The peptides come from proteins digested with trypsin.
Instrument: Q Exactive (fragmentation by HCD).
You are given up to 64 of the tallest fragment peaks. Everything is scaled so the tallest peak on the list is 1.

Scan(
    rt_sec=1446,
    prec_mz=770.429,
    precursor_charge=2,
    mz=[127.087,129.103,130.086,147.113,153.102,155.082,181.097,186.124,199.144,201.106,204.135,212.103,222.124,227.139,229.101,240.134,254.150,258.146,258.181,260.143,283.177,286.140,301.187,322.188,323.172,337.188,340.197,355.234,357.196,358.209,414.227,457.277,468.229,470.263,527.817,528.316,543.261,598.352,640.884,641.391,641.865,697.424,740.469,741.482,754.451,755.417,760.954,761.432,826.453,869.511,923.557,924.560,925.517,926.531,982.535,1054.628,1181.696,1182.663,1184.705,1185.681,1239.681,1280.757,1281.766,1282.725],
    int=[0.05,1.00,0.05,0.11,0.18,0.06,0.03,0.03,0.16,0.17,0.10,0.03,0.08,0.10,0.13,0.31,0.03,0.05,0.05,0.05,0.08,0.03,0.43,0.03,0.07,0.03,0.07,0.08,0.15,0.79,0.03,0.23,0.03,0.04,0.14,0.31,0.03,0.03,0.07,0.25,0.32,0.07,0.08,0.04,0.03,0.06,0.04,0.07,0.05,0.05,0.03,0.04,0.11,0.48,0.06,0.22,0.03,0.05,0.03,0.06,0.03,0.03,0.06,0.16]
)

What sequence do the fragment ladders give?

Precursor m/z 770.429, charge 2+, neutral mass 1538.843 Da.

The y ions, taken from the C-terminus, build up from water plus a proton (19.018):
y1 147.113: +128.095 = K
y2 204.135: +57.022 = G
y3 301.187: +97.052 = P
y4 358.209: +57.022 = G
y5 457.277: +99.068 = V
y6 528.316: +71.039 = A
y8 740.469: +212.153 = maybe L/I + V; order not shown
y9 869.511: +129.042 = E
y10 926.531: +57.020 = G
y11 1054.628: +128.097 = K
y13 1282.725: +228.097 = maybe D + L/I, or E + V, or M + P, or N + N; order not shown
Spacing between the final y ion and MH+: 257.13 = maybe A + W, or E + K; order not shown

b ions in order from the N-terminus, measured from a proton (1.007):
b2 258.146: +257.139 = maybe E + K, or R + T; order not shown
b(n) 1182.663: +924.517 = an open gap
b(n) 1239.681: +57.018 = G
Step from the final b ion to the whole peptide (MH+ - H2O): 282.16 = an open gap

The steps fix <gap 257.139><gap 228.097>KGE<gap 212.153>AVGPGK, where a mass stands for residues that they leave open.

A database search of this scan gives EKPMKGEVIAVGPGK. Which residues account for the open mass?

EK accounts for the 257.139 gap (calc. 257.138).
PM accounts for the 228.097 gap (calc. 228.093).
VI accounts for the 212.153 gap (calc. 212.152).
Calculated mass 1538.849 Da; observed 1538.843 Da.

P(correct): 99%
Fragment ions:
internal GP-CO	127.087
y1-H2O	129.103
y1-NH3	130.086
y1	147.113
internal GP	155.082
y2-H2O	186.124
internal PM-CO	201.106
y2	204.135
internal GPG	212.103
internal PM	229.101
b2-H2O	240.134
internal VGP	254.150
b2	258.146
internal MK	260.143
y3-H2O	283.177
internal GEV	286.140
y3	301.187
b3-H2O	337.188
y4-H2O	340.197
internal KPM	357.196
y4	358.209
y5	457.277
b4-H2O	468.229
y11^2	527.817
y6	528.316
internal PMKGE	543.261
y13^2	641.865
y8	740.469
precursor-H2O^2	761.432
y9	869.511
y10	926.531
y11	1054.628
b11	1182.663
b12	1239.681
y13	1282.725